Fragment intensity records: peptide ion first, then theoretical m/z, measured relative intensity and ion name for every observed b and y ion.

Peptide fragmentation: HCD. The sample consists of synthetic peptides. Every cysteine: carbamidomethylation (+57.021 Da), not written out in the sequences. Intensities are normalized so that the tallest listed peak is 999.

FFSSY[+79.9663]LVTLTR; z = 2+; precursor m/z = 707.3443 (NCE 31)
175.119 70 y1
276.167 100 y2
295.144 260 b2
382.176 70 b3
389.251 120 y3
490.298 410 y4
516.760 70 y8(2+)
560.276 90 y9(2+)
589.367 250 y5
633.810 40 y10(2+)
702.451 260 y6
712.238 10 b5
945.481 210 y7
1032.513 320 y8
1119.545 999 y9
1266.613 40 y10

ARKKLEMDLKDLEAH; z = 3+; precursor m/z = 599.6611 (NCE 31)
156.077 999 y1
227.114 290 y2
228.146 20 b2
299.213 30 b5(2+)
356.156 40 y3
356.240 30 b3
356.685 130 y6(2+)
363.735 90 b6(2+)
413.227 250 y7(2+)
429.255 120 b7(2+)
469.241 110 y4
470.740 40 y8(2+)
484.335 30 b4
486.768 260 b8(2+)
536.261 80 y9(2+)
543.310 280 b9(2+)
584.267 250 y5
597.419 40 b5
600.782 30 y10(2+)
607.358 120 b10(2+)
664.871 160 b11(2+)
712.362 290 y6
721.413 80 b12(2+)
726.462 120 b6
785.419 40 y13(2+)
785.935 260 b13(2+)
821.453 460 b14(2+)
825.446 90 y7
857.503 30 b7
940.473 70 y8
972.530 370 b8
1071.514 40 y9
1085.614 80 b9

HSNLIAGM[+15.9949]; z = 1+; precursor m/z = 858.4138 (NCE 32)
166.053 100 y1
225.098 370 b2
294.112 120 y3
339.141 320 b3
452.225 999 b4
565.309 679 b5
636.346 310 b6
693.368 170 b7

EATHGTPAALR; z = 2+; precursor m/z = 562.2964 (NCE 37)
175.119 160 y1
201.087 80 b2
288.203 20 y2
359.240 20 y3
411.733 380 y8(2+)
430.277 10 y4
439.194 30 b4
462.257 80 y9(2+)
496.215 30 b5
497.775 30 y10(2+)
527.330 450 y5
597.263 30 b6
628.378 160 y6
685.399 999 y7
765.353 10 b8
822.458 190 y8
836.390 20 b9
923.506 50 y9

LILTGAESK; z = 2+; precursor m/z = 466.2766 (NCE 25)
227.175 480 b2
234.145 40 y2
340.259 50 b3
353.193 50 y7(2+)
409.735 10 y8(2+)
434.225 10 y4
441.307 20 b4
491.246 110 y5
592.294 270 y6
705.378 999 y7
818.462 60 y8

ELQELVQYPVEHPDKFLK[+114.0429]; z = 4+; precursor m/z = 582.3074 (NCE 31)
371.193 70 b3
441.907 120 y10(3+)
499.775 30 y7(2+)
500.235 110 b4
564.296 40 y8(2+)
613.319 170 b5
649.403 30 y4
662.356 999 y10(2+)
712.388 80 b6
743.888 310 y11(2+)
807.917 70 y12(2+)
840.446 80 b7
861.483 160 y6
998.542 90 y7

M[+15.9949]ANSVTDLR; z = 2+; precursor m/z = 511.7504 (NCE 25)
175.119 120 y1
219.080 719 b2
288.203 799 y2
333.123 220 b3
402.714 20 y7(2+)
403.230 120 y3
420.155 140 b4
504.278 649 y4
519.223 70 b5
603.346 300 y5
620.271 20 b6
690.378 599 y6
735.298 80 b7
804.421 999 y7
875.458 220 y8

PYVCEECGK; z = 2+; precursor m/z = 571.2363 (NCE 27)
147.113 20 y1
204.134 50 y2
261.123 649 b2
360.192 190 b3
364.165 110 y3
441.178 20 y7(2+)
493.208 90 y4
520.222 20 b4
522.710 50 y8(2+)
622.250 100 y5
649.265 20 b5
778.308 20 b6
782.281 599 y6
881.349 999 y7
1044.412 450 y8

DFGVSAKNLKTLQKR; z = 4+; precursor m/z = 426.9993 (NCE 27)
175.119 40 y1
263.103 60 b2
303.214 10 y2
320.124 20 b3
323.206 40 y5(2+)
387.253 10 y6(2+)
400.591 10 y10(3+)
429.602 290 y11(3+)
431.272 30 y3
462.624 90 y12(3+)
481.632 999 y13(3+)
500.817 60 y8(2+)
530.654 70 y14(3+)
544.357 30 y4
564.864 60 y9(2+)
600.383 60 y10(2+)
643.899 440 y11(2+)
645.404 100 y5
721.944 10 y13(2+)
773.499 20 y6

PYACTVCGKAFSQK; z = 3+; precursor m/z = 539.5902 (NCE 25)
147.113 60 y1
261.123 210 b2
275.171 10 y2
332.160 70 b3
362.203 30 y3
383.216 10 y7(2+)
463.232 70 y8(2+)
492.191 30 b4
509.272 30 y4
512.766 30 y9(2+)
554.749 20 b10(2+)
563.290 60 y10(2+)
580.309 70 y5
593.239 50 b5
628.284 10 b11(2+)
643.305 220 y11(2+)
678.824 999 y12(2+)
692.307 40 b6
708.404 10 y6
735.829 20 b13(2+)
760.355 549 y13(2+)
765.425 60 y7
852.338 10 b7
925.456 90 y8
1024.524 20 y9
1125.572 20 y10

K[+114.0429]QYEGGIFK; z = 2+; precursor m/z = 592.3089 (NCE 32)
147.113 250 y1
294.181 450 y2
371.204 140 b2
407.265 40 y3
464.287 50 y4
471.240 10 y8(2+)
521.308 250 y5
534.267 90 b3
650.351 230 y6
663.310 50 b4
720.331 20 b5
777.353 100 b6
813.414 999 y7
890.437 140 b7
941.473 240 y8
1037.505 50 b8

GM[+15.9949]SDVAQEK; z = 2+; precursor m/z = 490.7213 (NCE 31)
147.113 170 y1
205.064 350 b2
276.155 150 y2
287.663 10 y5(2+)
292.096 50 b3
404.214 90 y3
407.123 20 b4
462.211 10 y8(2+)
475.251 410 y4
574.320 310 y5
689.346 210 y6
776.378 999 y7

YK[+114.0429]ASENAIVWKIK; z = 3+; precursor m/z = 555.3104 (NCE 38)
136.074 480 immonium Y
147.113 320 y1
260.197 260 y2
337.223 90 y5(2+)
388.292 410 y3
404.185 70 b6(2+)
406.208 170 b2
439.704 70 b7(2+)
477.246 190 b3
486.305 50 y8(2+)
564.278 70 b4
574.371 689 y4
673.440 999 y5
693.320 360 b5
786.524 230 y6
807.363 330 b6
857.561 80 y7
878.400 460 b7
991.484 70 b8

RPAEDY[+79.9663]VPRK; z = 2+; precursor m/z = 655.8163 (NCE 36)
147.113 120 y1
254.161 709 b2
400.267 150 y3
454.241 40 b4
569.268 430 b5
582.763 999 b9(2+)
742.365 210 y5
812.297 40 b6
857.392 50 y6
911.366 200 b7
1008.419 40 b8
1057.471 320 y8
1154.524 170 y9